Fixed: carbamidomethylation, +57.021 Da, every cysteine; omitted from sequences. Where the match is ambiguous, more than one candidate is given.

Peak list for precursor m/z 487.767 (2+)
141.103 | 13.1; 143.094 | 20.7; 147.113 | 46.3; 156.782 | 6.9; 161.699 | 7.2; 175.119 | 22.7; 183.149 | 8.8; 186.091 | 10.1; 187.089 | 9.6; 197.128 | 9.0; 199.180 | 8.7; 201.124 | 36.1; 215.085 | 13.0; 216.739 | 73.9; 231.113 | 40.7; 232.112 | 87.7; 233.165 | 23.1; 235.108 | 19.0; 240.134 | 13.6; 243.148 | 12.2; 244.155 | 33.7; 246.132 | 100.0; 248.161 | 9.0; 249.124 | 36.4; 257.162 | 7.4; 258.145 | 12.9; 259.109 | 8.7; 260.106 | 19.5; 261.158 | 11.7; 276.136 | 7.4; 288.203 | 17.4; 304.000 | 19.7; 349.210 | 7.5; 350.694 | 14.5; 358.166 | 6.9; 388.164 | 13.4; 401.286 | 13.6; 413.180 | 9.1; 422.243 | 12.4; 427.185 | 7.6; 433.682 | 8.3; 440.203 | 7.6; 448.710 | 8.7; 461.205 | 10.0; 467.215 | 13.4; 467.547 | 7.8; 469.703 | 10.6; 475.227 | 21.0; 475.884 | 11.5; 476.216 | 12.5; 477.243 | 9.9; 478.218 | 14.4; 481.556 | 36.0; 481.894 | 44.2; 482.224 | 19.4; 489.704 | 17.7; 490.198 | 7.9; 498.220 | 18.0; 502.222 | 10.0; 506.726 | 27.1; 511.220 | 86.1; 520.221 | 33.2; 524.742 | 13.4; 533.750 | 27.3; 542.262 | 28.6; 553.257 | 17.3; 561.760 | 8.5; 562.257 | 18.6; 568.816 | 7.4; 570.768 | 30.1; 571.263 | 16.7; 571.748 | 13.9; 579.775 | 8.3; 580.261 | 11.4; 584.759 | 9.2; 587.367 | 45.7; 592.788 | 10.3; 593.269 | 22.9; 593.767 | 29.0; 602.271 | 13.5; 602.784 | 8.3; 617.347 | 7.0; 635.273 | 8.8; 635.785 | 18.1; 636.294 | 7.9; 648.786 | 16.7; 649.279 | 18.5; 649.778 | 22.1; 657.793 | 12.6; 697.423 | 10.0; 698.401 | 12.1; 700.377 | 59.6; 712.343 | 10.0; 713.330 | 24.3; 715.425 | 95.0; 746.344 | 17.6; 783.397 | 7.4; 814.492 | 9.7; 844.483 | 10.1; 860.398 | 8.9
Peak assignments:
mz,ion
175.119,y(1) +R
288.203,y(2) +L
401.286,y(3) +L
587.367,y(4) +W
715.425,y(5) +Q
814.492,y(6) +V
260.106,b(2) +CV
388.164,b(3) +Q
698.401,y(5)-NH3
232.112,a(2)
Matches: {"CVQWLLR": "99%"}
Monoisotopic mass: 973.5168 Da | Matched intensity: 17% | Precursor neutral mass: 973.519 Da | Order not shown by the fragments: none

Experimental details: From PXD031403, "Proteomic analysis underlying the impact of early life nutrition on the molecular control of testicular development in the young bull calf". Origin (species): Bos taurus. Proteolysis was carried out with trypsin. MS/MS on Q Exactive, fragmentation by HCD.